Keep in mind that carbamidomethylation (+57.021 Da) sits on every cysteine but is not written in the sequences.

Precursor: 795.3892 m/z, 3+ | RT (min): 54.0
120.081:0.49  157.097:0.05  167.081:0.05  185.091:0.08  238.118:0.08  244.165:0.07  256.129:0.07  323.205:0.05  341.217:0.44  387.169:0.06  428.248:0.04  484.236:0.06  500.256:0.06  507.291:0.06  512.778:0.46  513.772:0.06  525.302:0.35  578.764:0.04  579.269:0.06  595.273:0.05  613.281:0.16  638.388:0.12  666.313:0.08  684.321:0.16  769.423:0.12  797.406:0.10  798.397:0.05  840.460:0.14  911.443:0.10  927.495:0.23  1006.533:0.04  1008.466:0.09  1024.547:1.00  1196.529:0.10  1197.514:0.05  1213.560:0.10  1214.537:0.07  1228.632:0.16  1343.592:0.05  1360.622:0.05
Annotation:
  244.165 y2
  341.217 y3
  428.248 y4
  525.302 y5
  638.388 y6
  769.423 y7
  840.460 y8
  927.495 y9
  1024.547 y10
  512.778 y10²⁺
  1228.632 y12
  484.236 b5
  613.281 b6
  684.321 b7
  797.406 b8
  911.443 b9
  1213.560 b12
  1360.622 b13
  323.205 y3-H2O
  507.291 y5-H2O
  1006.533 y10-H2O
  595.273 b6-H2O
  666.313 b7-H2O
  1008.466 b10-NH3
  1196.529 b12-NH3
  1343.592 b13-NH3
  185.091 a2
  238.118 PSA-H2O internal
  256.129 PSA internal
  387.169 PSAM internal
  500.256 PSAML internal
  120.081 F immonium
Sequence: PDGTLEALNNMGFPSAMLPSPPK, probability 99%
Calculated monoisotopic mass: 2383.1552 Da; Backbone bonds with an ion: 16 of 22; Observed mass: 2383.146 Da; Residues whose order the peaks leave open: P1-L5, N10-M11, P22-K23

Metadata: Sample organism: Homo sapiens. MS2 fragmentation method: HCD.